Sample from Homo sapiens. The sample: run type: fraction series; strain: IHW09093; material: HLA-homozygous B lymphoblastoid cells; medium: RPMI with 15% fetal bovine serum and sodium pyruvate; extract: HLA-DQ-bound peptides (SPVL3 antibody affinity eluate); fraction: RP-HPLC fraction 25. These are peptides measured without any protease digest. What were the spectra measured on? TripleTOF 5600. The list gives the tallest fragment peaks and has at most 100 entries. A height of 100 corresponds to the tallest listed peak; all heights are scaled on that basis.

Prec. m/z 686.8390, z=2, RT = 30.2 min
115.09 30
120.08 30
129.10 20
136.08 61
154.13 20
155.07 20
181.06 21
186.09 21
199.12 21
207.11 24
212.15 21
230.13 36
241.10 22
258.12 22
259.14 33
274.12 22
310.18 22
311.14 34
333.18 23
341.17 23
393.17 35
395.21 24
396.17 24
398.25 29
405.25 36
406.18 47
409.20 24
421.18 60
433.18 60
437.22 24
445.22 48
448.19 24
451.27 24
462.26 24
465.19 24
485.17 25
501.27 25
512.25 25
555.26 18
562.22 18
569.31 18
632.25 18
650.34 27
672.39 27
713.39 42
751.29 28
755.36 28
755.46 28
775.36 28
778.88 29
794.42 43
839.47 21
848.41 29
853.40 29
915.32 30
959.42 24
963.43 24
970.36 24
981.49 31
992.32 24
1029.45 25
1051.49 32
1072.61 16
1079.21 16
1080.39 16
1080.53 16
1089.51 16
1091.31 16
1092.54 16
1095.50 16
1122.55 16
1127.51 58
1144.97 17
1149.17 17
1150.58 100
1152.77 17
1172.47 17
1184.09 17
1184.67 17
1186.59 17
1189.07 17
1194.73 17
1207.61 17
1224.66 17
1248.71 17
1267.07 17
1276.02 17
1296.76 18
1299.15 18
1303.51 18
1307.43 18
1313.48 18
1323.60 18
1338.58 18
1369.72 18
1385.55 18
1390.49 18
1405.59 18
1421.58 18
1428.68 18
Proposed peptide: WAYSAAKSWVFG - 90%
Modified residues: none | Formula: C68H89N15O16 | Monoisotopic mass: 1371.6612 Da | Precursor mass error: +1.7 ppm | Matched intensity: 12% | Bond coverage: 6 of 11 | Protein's organism: Homo sapiens | Measured neutral mass: 1371.663 Da | Residues the ladder does not order: S4-A5, A6-W9, F11-G12
Interpreted peaks:
imm F	120.08
b(2)	258.12
b(3)	421.18
y(7)	794.42
b(9)	1051.49
b(10)	1150.58
y(11)	1186.59